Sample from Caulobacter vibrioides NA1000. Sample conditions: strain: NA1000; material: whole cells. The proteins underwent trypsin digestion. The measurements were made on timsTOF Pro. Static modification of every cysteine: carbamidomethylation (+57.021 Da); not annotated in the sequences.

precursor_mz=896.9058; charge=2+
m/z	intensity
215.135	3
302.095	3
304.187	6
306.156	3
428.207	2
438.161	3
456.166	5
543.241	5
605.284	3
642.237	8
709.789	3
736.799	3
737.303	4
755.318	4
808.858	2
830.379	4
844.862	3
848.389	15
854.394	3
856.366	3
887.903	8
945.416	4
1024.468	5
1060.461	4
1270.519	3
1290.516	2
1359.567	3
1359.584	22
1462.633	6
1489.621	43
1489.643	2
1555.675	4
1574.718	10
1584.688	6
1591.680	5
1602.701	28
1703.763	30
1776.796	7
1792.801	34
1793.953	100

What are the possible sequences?
AQDLDHPAPDQDGEITA - 99%

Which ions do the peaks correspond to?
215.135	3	n/a
302.095	3	n/a
304.187	6	y3
306.156	3	internal HPA
428.207	2	n/a
438.161	3	n/a
456.166	5	n/a
543.241	5	b5
605.284	3	y6
642.237	8	internal PDQDGE
709.789	3	n/a
736.799	3	b14-NH3 2+
737.303	4	b14-NH3 2+ isotope
755.318	4	n/a
808.858	2	n/a
830.379	4	b8-H2O
844.862	3	n/a
848.389	15	b8
854.394	3	n/a
856.366	3	n/a
887.903	8	precursor-H2O 2+
945.416	4	y9
1024.468	5	n/a
1060.461	4	b10
1270.519	3	n/a
1290.516	2	n/a
1359.567	3	n/a
1359.584	22	n/a
1462.633	6	n/a
1489.621	43	b14
1489.643	2	n/a
1555.675	4	n/a
1574.718	10	a15
1584.688	6	b15-H2O
1591.680	5	n/a
1602.701	28	b15
1703.763	30	b16
1776.796	7	n/a
1792.801	34	precursor
1793.953	100	n/a